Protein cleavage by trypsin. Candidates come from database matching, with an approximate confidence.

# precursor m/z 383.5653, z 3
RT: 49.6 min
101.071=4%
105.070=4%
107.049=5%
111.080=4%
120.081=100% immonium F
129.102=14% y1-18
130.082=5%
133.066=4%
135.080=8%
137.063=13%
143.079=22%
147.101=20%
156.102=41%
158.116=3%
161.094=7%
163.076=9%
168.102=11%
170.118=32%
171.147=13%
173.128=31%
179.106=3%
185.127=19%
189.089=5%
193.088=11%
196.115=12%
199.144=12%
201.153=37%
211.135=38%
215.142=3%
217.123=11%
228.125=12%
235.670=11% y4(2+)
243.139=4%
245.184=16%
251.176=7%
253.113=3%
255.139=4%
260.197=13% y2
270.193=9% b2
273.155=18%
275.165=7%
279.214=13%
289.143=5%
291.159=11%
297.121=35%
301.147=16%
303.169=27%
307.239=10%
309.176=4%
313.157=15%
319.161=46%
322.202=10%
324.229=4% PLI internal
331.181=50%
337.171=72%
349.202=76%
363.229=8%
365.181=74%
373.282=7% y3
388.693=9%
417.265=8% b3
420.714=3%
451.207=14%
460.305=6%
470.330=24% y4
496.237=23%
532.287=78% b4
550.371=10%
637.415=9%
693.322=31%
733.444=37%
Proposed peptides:
#1 RIFDFPLIK, 99%
Mods: none | Explained intensity: 20% | Bond coverage: 6 of 8 | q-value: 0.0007 | Measured neutral mass: 1147.674 Da | Order not fixed by the main ion series: R1-I2, I8-K9